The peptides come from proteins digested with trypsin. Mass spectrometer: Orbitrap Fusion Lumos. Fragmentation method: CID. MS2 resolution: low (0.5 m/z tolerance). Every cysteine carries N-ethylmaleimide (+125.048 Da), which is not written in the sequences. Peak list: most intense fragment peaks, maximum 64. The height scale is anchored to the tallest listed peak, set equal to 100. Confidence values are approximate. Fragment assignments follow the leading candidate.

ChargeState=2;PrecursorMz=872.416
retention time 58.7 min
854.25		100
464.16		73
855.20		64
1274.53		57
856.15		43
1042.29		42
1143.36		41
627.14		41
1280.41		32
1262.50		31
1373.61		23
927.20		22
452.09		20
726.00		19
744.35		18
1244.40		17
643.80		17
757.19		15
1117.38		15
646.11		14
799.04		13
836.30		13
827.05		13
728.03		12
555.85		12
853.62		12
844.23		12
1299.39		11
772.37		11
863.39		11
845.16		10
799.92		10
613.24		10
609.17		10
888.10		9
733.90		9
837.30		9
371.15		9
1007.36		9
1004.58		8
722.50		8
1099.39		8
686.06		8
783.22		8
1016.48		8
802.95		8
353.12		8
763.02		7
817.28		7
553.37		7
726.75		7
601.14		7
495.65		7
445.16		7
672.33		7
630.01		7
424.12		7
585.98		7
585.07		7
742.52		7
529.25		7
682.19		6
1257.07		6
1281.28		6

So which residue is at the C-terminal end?
Lysine, K.

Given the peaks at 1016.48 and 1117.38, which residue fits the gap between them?
The spacing of 100.90 matches threonine (T), whose residue mass is 101.05.

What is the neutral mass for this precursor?
1742.817 Da = 2 × (m/z − 1.00728).

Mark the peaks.
464.16 = y4 | 627.14 = y5 | 728.03 = y6 | 927.20 = y9 | 1042.29 = y10 | 1143.36 = y11 | 1274.53 = y12 | 1373.61 = y13 | 772.37 = y15++ | 371.15 = b4 | 601.14 = b6 | 817.28 = b8 | 888.10 = b9 | 1016.48 = b11 | 1117.38 = b12 | 1280.41 = b13 | 609.17 = y5-H2O | 353.12 = b4-H2O | 452.09 = b5-H2O | 1099.39 = b12-H2O | 1262.50 = b13-H2O | 863.39 = parent-H2O++ | 1281.28 = b13 isotope

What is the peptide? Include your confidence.
- EAGLVMTDAGATYPYGK	near certain